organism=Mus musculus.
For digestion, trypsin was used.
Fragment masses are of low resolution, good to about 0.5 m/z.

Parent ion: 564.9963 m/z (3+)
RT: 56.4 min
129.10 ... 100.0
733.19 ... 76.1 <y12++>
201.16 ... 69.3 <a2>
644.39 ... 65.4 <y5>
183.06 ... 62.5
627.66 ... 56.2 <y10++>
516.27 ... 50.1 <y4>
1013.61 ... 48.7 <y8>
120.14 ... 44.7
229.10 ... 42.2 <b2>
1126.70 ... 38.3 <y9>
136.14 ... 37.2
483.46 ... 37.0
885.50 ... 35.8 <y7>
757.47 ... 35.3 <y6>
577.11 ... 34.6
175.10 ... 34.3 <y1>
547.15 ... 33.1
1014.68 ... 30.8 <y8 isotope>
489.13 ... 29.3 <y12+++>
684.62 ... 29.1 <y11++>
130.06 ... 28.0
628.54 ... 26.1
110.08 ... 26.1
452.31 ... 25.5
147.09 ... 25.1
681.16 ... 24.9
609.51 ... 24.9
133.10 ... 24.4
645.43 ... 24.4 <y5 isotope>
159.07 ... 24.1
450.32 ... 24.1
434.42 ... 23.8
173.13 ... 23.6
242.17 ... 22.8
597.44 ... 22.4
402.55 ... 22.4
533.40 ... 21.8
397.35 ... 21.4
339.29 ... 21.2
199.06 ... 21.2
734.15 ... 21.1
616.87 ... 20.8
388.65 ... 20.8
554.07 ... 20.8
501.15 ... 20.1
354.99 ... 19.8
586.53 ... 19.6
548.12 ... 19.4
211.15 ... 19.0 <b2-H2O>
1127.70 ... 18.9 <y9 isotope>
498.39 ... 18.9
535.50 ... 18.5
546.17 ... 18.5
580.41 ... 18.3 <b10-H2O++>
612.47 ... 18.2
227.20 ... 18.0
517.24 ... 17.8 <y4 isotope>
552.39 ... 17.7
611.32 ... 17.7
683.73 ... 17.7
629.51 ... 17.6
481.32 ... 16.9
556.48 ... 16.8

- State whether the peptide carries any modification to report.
  No.

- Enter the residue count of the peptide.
  The peptide is 14 residues long.

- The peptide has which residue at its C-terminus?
  Arginine, i.e. R.

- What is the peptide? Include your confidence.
  LDPLKLQQLQNQVR (prob. 99%)

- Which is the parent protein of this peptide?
  Palladin (Palld, Q9ET54), residues 662 to 675.

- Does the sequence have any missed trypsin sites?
  Uncut after K5; total 1.